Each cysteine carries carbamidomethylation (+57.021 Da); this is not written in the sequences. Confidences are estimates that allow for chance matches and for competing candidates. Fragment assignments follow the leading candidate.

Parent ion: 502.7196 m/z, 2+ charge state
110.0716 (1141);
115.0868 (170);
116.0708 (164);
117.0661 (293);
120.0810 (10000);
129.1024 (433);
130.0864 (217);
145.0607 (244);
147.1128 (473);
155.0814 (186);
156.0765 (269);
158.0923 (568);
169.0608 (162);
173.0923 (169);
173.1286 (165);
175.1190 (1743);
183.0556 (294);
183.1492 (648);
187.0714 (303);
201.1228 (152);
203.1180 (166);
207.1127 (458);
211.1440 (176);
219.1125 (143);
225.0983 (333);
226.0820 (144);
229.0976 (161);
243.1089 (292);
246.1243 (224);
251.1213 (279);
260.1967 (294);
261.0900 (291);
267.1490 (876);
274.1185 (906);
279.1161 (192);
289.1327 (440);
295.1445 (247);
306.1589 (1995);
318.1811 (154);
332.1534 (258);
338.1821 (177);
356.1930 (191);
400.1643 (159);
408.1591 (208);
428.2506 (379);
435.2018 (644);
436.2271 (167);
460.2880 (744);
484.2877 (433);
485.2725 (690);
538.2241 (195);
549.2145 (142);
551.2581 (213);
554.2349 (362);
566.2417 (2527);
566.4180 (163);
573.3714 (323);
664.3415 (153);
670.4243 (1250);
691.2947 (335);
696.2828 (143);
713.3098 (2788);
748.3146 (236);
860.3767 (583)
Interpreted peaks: 117.0661 is a2 | 120.0810 is Imm-F | 145.0607 is b2 | 158.0923 is y1-NH3 | 175.1190 is y1 | 251.1213 is FM-CO internal | 261.0900 is ME internal | 267.1490 is FF-CO internal | 274.1185 is b3-H2O | 279.1161 is FM internal | 289.1327 is y2-NH3 | 295.1445 is FF internal | 306.1589 is y2 | 408.1591 is FME internal | 435.2018 is y3 | 549.2145 is y4-NH3 | 566.2417 is y4 | 696.2828 is y5-NH3 | 713.3098 is y5 | 860.3767 is y6
Peptide: GSFFMEMR [99%]
Modified residues: none
Monoisotopic mass: 1003.4256 Da
Precursor mass error: -0.9 ppm
Share of listed intensity explained: 64%

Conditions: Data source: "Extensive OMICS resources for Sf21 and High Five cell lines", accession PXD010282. Species in the dataset: Spodoptera frugiperda and Trichoplusia ni. Conditions of this sample: strain: Sf21; material: cells; extract: tryptic peptides, high pH reversed-phase prefractionated; method: MaxQuant Andromeda peak list, HCD FTMS. The digesting enzyme was trypsin. Fragment m/z values are singly charged equivalents where a charge could be assigned, and as recorded otherwise.